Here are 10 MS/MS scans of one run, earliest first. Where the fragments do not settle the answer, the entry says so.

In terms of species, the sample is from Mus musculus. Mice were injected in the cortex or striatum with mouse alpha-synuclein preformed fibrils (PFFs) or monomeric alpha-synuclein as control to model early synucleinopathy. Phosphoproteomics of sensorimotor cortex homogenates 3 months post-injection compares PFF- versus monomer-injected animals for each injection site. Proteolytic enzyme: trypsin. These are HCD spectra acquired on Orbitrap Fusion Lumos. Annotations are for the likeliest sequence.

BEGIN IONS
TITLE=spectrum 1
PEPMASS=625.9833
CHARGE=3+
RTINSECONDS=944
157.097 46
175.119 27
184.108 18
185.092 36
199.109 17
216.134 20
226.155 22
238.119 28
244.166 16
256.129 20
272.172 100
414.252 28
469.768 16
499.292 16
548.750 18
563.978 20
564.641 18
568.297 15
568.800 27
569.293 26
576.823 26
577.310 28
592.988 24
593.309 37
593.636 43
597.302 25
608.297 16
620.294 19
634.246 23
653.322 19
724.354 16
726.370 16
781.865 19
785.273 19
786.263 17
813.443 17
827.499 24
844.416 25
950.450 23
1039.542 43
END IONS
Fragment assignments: a2+ at 157.097; b2+ at 185.092; b3-H2O+ at 238.119; b3+ at 256.129; y8++ at 414.252; y9-H2O++ at 469.768; precursor-H3PO4+++ at 592.988; b7-H3PO4+ at 653.322; y8+ at 827.499; b10-H3PO4+ at 950.450
Possible peptides:
* SPAEAKS(+79.97)PAEPKSPATVK isolated at M+1 60%
* none of these 40%

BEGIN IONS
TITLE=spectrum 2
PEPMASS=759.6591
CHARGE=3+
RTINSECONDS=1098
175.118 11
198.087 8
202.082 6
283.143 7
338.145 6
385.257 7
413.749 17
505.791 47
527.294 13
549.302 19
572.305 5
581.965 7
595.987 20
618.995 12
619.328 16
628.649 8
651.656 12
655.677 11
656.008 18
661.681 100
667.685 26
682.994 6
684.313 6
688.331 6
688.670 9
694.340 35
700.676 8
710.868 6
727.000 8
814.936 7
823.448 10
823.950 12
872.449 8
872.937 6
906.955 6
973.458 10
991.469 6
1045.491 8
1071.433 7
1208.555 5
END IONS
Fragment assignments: y1+ at 175.118; b3-H3PO4+ at 198.087; int(PQG) at 283.143; y3+ at 385.257; y7++ at 413.749; y9++ at 505.791; precursor-H3PO4+++ at 727.000; y15-H3PO4++ at 823.448; y15-H3PO4++ 13C at 823.950; y15++ at 872.449; y16-H3PO4++ at 906.955; y17++ at 991.469
Possible peptides:
* GAS(+79.97)AS(+79.97)PQGRQS(+79.97)PSPSTRPIR 85%
* none of these 15%

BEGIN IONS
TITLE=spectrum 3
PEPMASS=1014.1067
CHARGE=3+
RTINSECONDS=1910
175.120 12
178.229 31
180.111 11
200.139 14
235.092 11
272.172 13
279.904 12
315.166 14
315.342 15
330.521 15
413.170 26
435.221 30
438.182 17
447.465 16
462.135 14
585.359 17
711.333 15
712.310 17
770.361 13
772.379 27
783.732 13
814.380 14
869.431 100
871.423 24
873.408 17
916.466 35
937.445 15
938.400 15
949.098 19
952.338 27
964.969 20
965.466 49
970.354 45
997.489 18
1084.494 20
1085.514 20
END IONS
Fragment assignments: y1+ at 175.120; b2+ at 200.139; y2+ at 272.172; b3+ at 315.166; y8++ at 435.221; y7+ at 772.379; y8+ at 869.431; y9+ at 997.489
Possible peptides:
* AKDQPDGTSLS(+79.97)PAQS(+79.97)PSQSQPPAAC(+57.02)TPR isolated at M+1 25%
* AKDQPDGTSLS(+79.97)PAQSPSQS(+79.97)QPPAAC(+57.02)TPR isolated at M+1 10%
* AKDQPDGTSLS(+79.97)PAQSPS(+79.97)QSQPPAAC(+57.02)TPR isolated at M+1 10%
* AKDQPDGTSLSPAQS(+79.97)PSQS(+79.97)QPPAAC(+57.02)TPR isolated at M+1 10%
* none of these 45%
The site of the modification is ambiguous.

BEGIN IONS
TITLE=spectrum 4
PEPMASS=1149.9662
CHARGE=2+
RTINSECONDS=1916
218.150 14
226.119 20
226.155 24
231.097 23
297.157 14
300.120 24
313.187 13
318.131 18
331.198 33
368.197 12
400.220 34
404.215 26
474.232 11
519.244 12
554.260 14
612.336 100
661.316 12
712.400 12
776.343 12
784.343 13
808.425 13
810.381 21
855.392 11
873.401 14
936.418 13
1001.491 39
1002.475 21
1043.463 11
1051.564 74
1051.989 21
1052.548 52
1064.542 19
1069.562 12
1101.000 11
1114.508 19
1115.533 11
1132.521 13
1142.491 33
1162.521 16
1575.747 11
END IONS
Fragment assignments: b2+ at 231.097; b3-H2O+ at 300.120; y3-H2O+ at 313.187; b3+ at 318.131; y3+ at 331.198; y4-H3PO4+ at 400.220; y7-H3PO4+ at 712.400; y7+ at 810.381; y9-H3PO4+ at 936.418; y11-H3PO4+ at 1162.521
Possible peptides:
* TESVTSGPLS(+79.97)PEGS(+79.97)PSKS(+79.97)PSK 55%
* TESVTS(+79.97)GPLSPEGS(+79.97)PSKS(+79.97)PSK 10%
* TESVT(+79.97)SGPLSPEGS(+79.97)PSKS(+79.97)PSK 10%
* none of these 25%
The site of the modification is ambiguous.

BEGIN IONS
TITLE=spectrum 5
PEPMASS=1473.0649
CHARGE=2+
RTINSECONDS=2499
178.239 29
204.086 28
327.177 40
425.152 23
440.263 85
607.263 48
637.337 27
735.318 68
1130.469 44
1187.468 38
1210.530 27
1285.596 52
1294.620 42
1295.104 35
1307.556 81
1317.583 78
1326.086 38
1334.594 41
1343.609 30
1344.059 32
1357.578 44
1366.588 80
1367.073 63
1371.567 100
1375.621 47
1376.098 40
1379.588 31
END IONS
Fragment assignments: b3-H3PO4+ at 327.177; b3+ at 425.152; b4-H3PO4+ at 440.263; b5-H3PO4+ at 607.263; b6-H3PO4+ at 735.318; y10+ at 1130.469; y11+ at 1187.468; y13+ at 1371.567
Possible peptides:
* S(+79.97)RTLS(+79.97)QSSESGT(+79.97)LPSGPPGHTM(+15.99)EVSC(+57.02) 20%
* S(+79.97)RTLS(+79.97)QS(+79.97)SESGTLPSGPPGHTM(+15.99)EVSC(+57.02) 15%
* S(+79.97)RTLS(+79.97)QSS(+79.97)ESGTLPSGPPGHTM(+15.99)EVSC(+57.02) 15%
* S(+79.97)RTLS(+79.97)QSSES(+79.97)GTLPSGPPGHTM(+15.99)EVSC(+57.02) 10%
* none of these 40%
The site of the modification is ambiguous.

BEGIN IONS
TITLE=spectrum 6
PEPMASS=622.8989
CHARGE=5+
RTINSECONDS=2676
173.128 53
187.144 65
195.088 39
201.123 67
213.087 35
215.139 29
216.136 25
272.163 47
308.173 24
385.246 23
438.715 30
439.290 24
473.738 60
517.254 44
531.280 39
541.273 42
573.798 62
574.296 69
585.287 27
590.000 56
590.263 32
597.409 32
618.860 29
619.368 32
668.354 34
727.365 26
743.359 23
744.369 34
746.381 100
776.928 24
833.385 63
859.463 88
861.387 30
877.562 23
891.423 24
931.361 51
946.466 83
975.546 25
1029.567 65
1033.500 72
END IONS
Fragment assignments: none
Possible peptides: none found

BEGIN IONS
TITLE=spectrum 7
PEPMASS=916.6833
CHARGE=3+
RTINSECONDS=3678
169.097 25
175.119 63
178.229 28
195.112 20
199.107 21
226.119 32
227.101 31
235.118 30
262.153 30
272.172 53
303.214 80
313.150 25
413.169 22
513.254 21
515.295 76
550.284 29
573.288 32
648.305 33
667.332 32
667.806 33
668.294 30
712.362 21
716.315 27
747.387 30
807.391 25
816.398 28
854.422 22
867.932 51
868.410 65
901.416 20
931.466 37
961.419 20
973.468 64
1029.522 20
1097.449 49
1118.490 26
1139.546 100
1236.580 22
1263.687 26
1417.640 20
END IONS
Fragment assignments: y1+ at 175.119; y2+ at 262.153; y5+ at 648.305; y12-H3PO4++ at 667.332; y11++ at 667.806; y12++ at 716.315; y6+ at 747.387; y8+ at 973.468; y10-H3PO4+ at 1139.546; y11-H3PO4+ at 1236.580
Possible peptides:
* EC(+57.02)S(+79.97)LS(+79.97)PKSTS(+79.97)PPPS(+79.97)PEVWAESR 40%
* EC(+57.02)SLS(+79.97)PKS(+79.97)TS(+79.97)PPPS(+79.97)PEVWAESR 10%
* EC(+57.02)S(+79.97)LS(+79.97)PKS(+79.97)TSPPPS(+79.97)PEVWAESR 10%
* EC(+57.02)S(+79.97)LSPKS(+79.97)TS(+79.97)PPPS(+79.97)PEVWAESR 5%
* none of these 35%
The site of the modification is ambiguous.

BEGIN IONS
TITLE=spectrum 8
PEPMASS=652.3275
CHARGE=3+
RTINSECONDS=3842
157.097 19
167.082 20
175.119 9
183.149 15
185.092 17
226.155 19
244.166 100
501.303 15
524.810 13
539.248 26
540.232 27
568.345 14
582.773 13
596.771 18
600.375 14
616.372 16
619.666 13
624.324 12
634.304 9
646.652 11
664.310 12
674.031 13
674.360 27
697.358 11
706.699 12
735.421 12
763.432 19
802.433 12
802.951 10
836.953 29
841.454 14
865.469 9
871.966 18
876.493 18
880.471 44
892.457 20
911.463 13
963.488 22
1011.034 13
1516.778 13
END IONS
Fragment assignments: a2+ at 157.097; b2-H2O+ at 167.082; b2+ at 185.092; y2-H2O+ at 226.155; y2+ at 244.166; y5+ at 501.303; b10++ at 540.232; b11++ at 596.771; y6+ at 600.375; precursor-H3PO4+++ at 619.666; precursor-NH3+++ at 646.652; y7+ at 763.432; y15++ at 802.433; y16-H3PO4++ at 836.953; y17-H3PO4++ at 880.471
Possible peptides:
* PSS(+79.97)ASIRDANLYVSGLPK 75%
* PSSAS(+79.97)IRDANLYVSGLPK 15%
The site of the modification is ambiguous.

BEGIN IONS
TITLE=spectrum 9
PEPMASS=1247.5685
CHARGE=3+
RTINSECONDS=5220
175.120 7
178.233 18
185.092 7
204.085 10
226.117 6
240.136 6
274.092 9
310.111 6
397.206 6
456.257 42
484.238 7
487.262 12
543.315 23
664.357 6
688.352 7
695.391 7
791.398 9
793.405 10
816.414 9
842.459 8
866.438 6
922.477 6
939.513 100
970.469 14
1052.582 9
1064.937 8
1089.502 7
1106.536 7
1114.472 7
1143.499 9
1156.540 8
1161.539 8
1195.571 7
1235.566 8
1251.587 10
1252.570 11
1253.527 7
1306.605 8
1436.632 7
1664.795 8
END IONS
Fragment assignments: y1+ at 175.120; y4+ at 456.257; y6+ at 688.352; y7+ at 816.414; y9+ at 970.469; y12-H3PO4+ at 1251.587
Possible peptides:
* SIASSVQSEPC(+57.02)SGMVSGIISPSDLPDS(+79.97)PGQTMPPSR isolated at M+2 15%
* SIASSVQSEPC(+57.02)SGMVSGIIS(+79.97)PSDLPDSPGQTMPPSR isolated at M+2 10%
* SIAS(+79.97)SVQSEPC(+57.02)SGMVSGIISPSDLPDSPGQTMPPSR isolated at M+2 10%
* SIASS(+79.97)VQSEPC(+57.02)SGMVSGIISPSDLPDSPGQTMPPSR isolated at M+2 10%
* none of these 55%
The site of the modification is ambiguous.

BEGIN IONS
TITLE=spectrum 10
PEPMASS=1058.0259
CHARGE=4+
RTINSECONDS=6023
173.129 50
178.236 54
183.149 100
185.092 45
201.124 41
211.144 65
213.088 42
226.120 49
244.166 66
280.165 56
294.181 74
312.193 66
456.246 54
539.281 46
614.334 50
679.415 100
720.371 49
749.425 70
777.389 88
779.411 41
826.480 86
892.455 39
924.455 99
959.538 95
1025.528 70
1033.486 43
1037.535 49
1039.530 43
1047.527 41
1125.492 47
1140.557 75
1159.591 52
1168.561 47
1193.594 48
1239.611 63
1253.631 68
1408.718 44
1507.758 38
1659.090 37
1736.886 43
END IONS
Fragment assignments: y2+ at 244.166; int(PLT-H2O) at 294.181; int(PLT) at 312.193; b5+ at 456.246; b6-H2O+ at 539.281; y7-H3PO4+ at 679.415; y6+ at 720.371; y7+ at 777.389; y8-H3PO4+ at 826.480; y8+ at 924.455; y9+ at 1037.535; y11+ at 1239.611
Possible peptides:
* TGSPLTVATGNDQAATEAKIEKLPS(+79.97)ISDLDSIFGPVLS(+79.97)PK isolated at M+1 15%
* TGSPLTVATGNDQAATEAKIEKLPSIS(+79.97)DLDSIFGPVLS(+79.97)PK isolated at M+1 10%
* TGSPLTVAT(+79.97)GNDQAATEAKIEKLPSISDLDSIFGPVLS(+79.97)PK isolated at M+1 10%
* TGSPLTVATGNDQAAT(+79.97)EAKIEKLPSISDLDSIFGPVLS(+79.97)PK isolated at M+1 5%
* none of these 60%
The site of the modification is ambiguous.